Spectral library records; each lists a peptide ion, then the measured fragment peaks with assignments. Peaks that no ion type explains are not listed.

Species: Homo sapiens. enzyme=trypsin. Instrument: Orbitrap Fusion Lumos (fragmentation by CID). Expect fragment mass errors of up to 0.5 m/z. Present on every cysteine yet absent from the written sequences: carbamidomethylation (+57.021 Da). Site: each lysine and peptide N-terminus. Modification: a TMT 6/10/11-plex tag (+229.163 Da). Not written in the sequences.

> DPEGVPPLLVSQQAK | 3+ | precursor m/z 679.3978
1246.72  9 = b10
1147.55  5 = b9
1035.59  3 = b8 isotope
1034.51  5 = b8
889.50  6 = y6
872.53  3 = y6-NH3
831.24  100 = b14 2+
795.82  46 = b13 2+
791.46  9 = y5 isotope
790.46  19 = y5
773.42  6 = y5-NH3
772.39  3 = y5-H2O
728.35  35 = b5 isotope
727.38  79 = b5
704.51  5 = y4 isotope
703.36  10 = y4
667.68  12 = b11 2+
655.64  48 = y10 2+
624.11  56 = b10 2+
576.30  9 = y3 isotope
575.37  33 = y3
574.50  33 = b9 2+
448.27  16 = y2 isotope
447.24  69 = y2
445.29  8 = y6 2+
395.91  12 = y5 2+
377.20  10 = y1 isotope
376.22  53 = y1
Estimated probability: 0.99

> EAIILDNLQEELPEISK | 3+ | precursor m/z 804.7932
1611.96  31 = b12 isotope
1610.95  49 = b12
1497.80  11 = b11
1240.72  11 = b9 isotope
1239.72  28 = b9
1112.64  14 = b8 isotope
1111.68  32 = b8
1044.58  9 = y7
1019.22  79 = b16 2+
998.55  10 = b7
975.65  74 = b15 2+
919.05  14 = b14 2+
915.55  11 = y6
884.54  19 = b6
785.58  10 = y5-H2O isotope
784.44  17 = y5-H2O
769.51  31 = b5
749.48  83 = b11 2+
740.64  28 = b11-H2O 2+
685.01  95 = b10 2+
675.86  16 = b10-H2O 2+
656.41  28 = b4
620.35  12 = b9 2+
576.40  53 = y3
556.31  34 = b8 2+
543.29  18 = b3
464.21  10 = y2 isotope
463.30  100 = y2
401.79  38 = y5 2+
376.26  69 = y1
Estimated probability: 0.99

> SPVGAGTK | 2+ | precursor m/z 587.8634
859.40  35 = y7 isotope
858.46  100 = y7
840.46  7 = y7-H2O
799.44  8 = b7
761.42  5 = y6
698.30  7 = b6
663.33  5 = y5 isotope
662.43  32 = y5
641.40  7 = b5
605.31  12 = y4
579.03  65 = parent-H2O 2+
571.23  9 = b4 isotope
570.17  23 = b4
552.39  4 = b4-H2O
534.31  22 = y3
514.40  5 = b3 isotope
513.33  14 = b3
485.22  6 = a3
477.24  6 = y2
429.79  11 = y7 2+
376.20  15 = y1
317.16  44 = b1
289.18  16 = a1
Estimated probability: 0.99

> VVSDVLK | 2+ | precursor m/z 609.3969
890.55  20 = y6 isotope
889.61  76 = y6
843.47  7 = b6 isotope
842.52  29 = b6
791.51  12 = y5 isotope
790.48  54 = y5
730.40  4 = b5 isotope
729.43  26 = b5
703.43  15 = y4
631.28  13 = b4 isotope
630.38  100 = b4
600.33  25 = parent-H2O 2+
589.30  23 = y3 isotope
588.36  90 = y3
515.40  11 = b3
490.32  7 = y2 isotope
489.31  32 = y2
428.32  32 = b2
400.30  6 = a2
377.26  10 = y1 isotope
376.25  50 = y1
329.24  47 = b1
301.27  19 = a1
Estimated probability: 0.99